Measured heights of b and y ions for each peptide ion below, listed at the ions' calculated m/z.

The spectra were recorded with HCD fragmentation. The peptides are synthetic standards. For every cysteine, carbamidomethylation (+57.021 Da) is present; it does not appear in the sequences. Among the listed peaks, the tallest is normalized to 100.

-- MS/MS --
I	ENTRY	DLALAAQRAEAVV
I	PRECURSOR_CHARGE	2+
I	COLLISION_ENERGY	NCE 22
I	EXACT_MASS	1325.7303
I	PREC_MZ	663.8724
|| peak_mz || Relative || Annotation ||
|| 118.0863 || 3 || y1 ||
|| 217.1547 || 19 || y2 ||
|| 229.1183 || 9 || b2 ||
|| 288.1918 || 7 || y3 ||
|| 300.1554 || 27 || b3 ||
|| 413.2395 || 16 || b4 ||
|| 417.2344 || 2 || y4 ||
|| 420.2403 || 3 || b8 2+ ||
|| 455.7589 || 6 || b9 2+ ||
|| 484.2766 || 13 || b5 ||
|| 488.2715 || 1 || y5 ||
|| 514.2984 || 3 || y10 2+ ||
|| 520.2802 || 36 || b10 2+ ||
|| 549.8170 || 2 || y11 2+ ||
|| 555.3137 || 7 || b6 ||
|| 555.7988 || 100 || b11 2+ ||
|| 605.3329 || 28 || b12 2+ ||
|| 644.3726 || 4 || y6 ||
|| 683.3723 || 2 || b7 ||
|| 772.4312 || 6 || y7 ||
|| 839.4734 || 4 || b8 ||
|| 843.4683 || 16 || y8 ||
|| 910.5105 || 8 || b9 ||
|| 914.5054 || 20 || y9 ||
|| 1027.5895 || 7 || y10 ||
|| 1039.5531 || 17 || b10 ||
|| 1098.6266 || 3 || y11 ||
|| 1110.5902 || 52 || b11 ||
|| 1209.6586 || 4 || b12 ||

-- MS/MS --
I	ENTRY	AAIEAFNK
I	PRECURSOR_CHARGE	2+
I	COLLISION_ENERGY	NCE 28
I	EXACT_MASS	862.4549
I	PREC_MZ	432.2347
|| peak_mz || Relative || Annotation ||
|| 143.0815 || 30 || b2 ||
|| 147.1128 || 5 || y1 ||
|| 256.1656 || 9 || b3 ||
|| 261.1557 || 21 || y2 ||
|| 361.1976 || 24 || y6 2+ ||
|| 385.2082 || 4 || b4 ||
|| 396.7162 || 1 || y7 2+ ||
|| 408.2242 || 16 || y3 ||
|| 456.2453 || 1 || b5 ||
|| 479.2613 || 60 || y4 ||
|| 608.3038 || 100 || y5 ||
|| 721.3879 || 69 || y6 ||
|| 792.4250 || 14 || y7 ||

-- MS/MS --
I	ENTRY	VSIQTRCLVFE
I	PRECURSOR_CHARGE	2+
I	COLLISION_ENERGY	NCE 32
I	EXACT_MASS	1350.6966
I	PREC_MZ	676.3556
|| peak_mz || Relative || Annotation ||
|| 148.0604 || 23 || y1 ||
|| 187.1077 || 9 || b2 ||
|| 295.1288 || 89 || y2 ||
|| 300.1918 || 1 || b3 ||
|| 394.1973 || 2 || y3 ||
|| 423.2185 || 12 || b7 2+ ||
|| 428.2504 || 2 || b4 ||
|| 479.7606 || 8 || b8 2+ ||
|| 507.2813 || 1 || y4 ||
|| 529.2948 || 3 || b9 2+ ||
|| 529.2980 || 3 || b5 ||
|| 685.3992 || 7 || b6 ||
|| 823.4131 || 7 || y6 ||
|| 845.4298 || 16 || b7 ||
|| 924.4608 || 22 || y7 ||
|| 958.5139 || 50 || b8 ||
|| 1052.5193 || 24 || y8 ||
|| 1057.5823 || 100 || b9 ||
|| 1165.6034 || 10 || y9 ||
|| 1204.6506 || 6 || b10 ||
|| 1252.6354 || 9 || y10 ||

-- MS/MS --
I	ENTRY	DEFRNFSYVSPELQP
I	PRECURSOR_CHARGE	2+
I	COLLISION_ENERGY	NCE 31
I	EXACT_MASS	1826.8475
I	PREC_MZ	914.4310
|| peak_mz || Relative || Annotation ||
|| 116.0706 || 33 || y1 ||
|| 244.1292 || 14 || y2 ||
|| 245.0768 || 4 || b2 ||
|| 357.2133 || 22 || y3 ||
|| 530.2302 || 4 || b8 2+ ||
|| 548.2463 || 8 || b4 ||
|| 579.7643 || 5 || b9 2+ ||
|| 583.3086 || 18 || y5 ||
|| 623.2804 || 11 || b10 2+ ||
|| 662.2892 || 4 || b5 ||
|| 670.3406 || 7 || y6 ||
|| 671.8068 || 3 || b11 2+ ||
|| 736.3281 || 5 || b12 2+ ||
|| 792.8701 || 3 || b13 2+ ||
|| 809.3577 || 10 || b6 ||
|| 896.3897 || 21 || b7 ||
|| 1059.4530 || 44 || b8 ||
|| 1158.5215 || 92 || b9 ||
|| 1245.5535 || 100 || b10 ||
|| 1471.6488 || 19 || b12 ||
|| 1584.7329 || 4 || b13 ||

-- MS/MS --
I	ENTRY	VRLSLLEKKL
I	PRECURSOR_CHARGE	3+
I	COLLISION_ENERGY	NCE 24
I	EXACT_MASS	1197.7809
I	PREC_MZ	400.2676
|| peak_mz || Relative || Annotation ||
|| 132.1019 || 7 || y1 ||
|| 194.6496 || 4 || y3 2+ ||
|| 228.6501 || 5 || b4 2+ ||
|| 256.1768 || 2 || b2 ||
|| 259.1708 || 4 || y4 2+ ||
|| 260.1969 || 15 || y2 ||
|| 285.1921 || 3 || b5 2+ ||
|| 315.7129 || 26 || y5 2+ ||
|| 341.7342 || 2 || b6 2+ ||
|| 369.2609 || 3 || b3 ||
|| 372.2549 || 4 || y6 2+ ||
|| 388.2918 || 19 || y3 ||
|| 406.2554 || 1 || b7 2+ ||
|| 415.7709 || 1 || y7 2+ ||
|| 456.2929 || 52 || b4 ||
|| 472.3130 || 3 || y8 2+ ||
|| 517.3344 || 55 || y4 ||
|| 534.3504 || 22 || b9 2+ ||
|| 550.3635 || 2 || y9 2+ ||
|| 569.3770 || 100 || b5 ||
|| 630.4185 || 30 || y5 ||
|| 682.4610 || 12 || b6 ||
|| 743.5026 || 1 || y6 ||
|| 811.5036 || 9 || b7 ||
|| 830.5346 || 1 || y7 ||
|| 939.5986 || 5 || b8 ||